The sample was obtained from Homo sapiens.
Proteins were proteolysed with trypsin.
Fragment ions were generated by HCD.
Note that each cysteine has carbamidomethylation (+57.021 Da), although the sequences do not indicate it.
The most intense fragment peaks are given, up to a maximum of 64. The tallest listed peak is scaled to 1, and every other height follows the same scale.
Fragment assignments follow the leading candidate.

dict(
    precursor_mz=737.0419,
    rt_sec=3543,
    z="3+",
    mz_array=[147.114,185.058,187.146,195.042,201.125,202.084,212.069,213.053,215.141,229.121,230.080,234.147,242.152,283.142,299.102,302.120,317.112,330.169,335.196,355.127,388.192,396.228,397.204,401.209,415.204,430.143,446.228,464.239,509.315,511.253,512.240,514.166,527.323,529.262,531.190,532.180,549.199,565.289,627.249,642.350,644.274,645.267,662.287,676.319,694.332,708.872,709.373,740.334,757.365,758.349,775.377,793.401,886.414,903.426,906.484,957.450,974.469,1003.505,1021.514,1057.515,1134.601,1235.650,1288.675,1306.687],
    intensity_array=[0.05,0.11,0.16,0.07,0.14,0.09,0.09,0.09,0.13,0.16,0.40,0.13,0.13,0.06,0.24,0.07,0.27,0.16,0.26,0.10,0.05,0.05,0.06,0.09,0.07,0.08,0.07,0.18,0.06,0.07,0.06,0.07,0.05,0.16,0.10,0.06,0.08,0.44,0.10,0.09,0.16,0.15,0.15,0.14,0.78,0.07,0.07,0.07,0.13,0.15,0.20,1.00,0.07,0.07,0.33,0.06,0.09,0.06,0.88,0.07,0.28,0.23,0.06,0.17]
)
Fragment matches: 147.114 y1; 187.146 internal TL-CO; 201.125 internal LD-CO; 202.084 a2; 212.069 b2-H2O; 213.053 b2-NH3; 215.141 internal TL; 229.121 internal LD; 230.080 b2; 234.147 y2; 242.152 internal LQ; 299.102 b3-H2O; 317.112 b3; 330.169 internal TLD; 335.196 y3; 397.204 y7++; 401.209 internal ATLD; 430.143 b4-H2O; 446.228 y4-H2O; 464.239 y4; 531.190 b5-H2O; 532.180 b5-NH3; 549.199 b5; 565.289 y5; 644.274 b6-H2O; 645.267 b6-NH3; 662.287 b6; 676.319 y6-H2O; 694.332 y6; 708.872 y13-H2O++; 709.373 y13-H2O++ iso1; 757.365 b7-H2O; 758.349 b7-NH3; 775.377 b7; 793.401 y7; 886.414 b8-NH3; 903.426 b8; 906.484 y8; 957.450 b9-NH3; 974.469 b9; 1003.505 y9-H2O; 1021.514 y9; 1057.515 b10-H2O; 1134.601 y10; 1235.650 y11; 1288.675 y12-H2O; 1306.687 y12
Putative peptide: DNSMTLLQATLDIVETETSK, probability 0.99
Modified residues: none; Elemental formula: C92H157N23O37S; Error: +9.4 ppm; Share of listed intensity explained: 87%; Bond coverage: 17 of 19; Taxon: Homo sapiens; Neutral mass: 2208.104 Da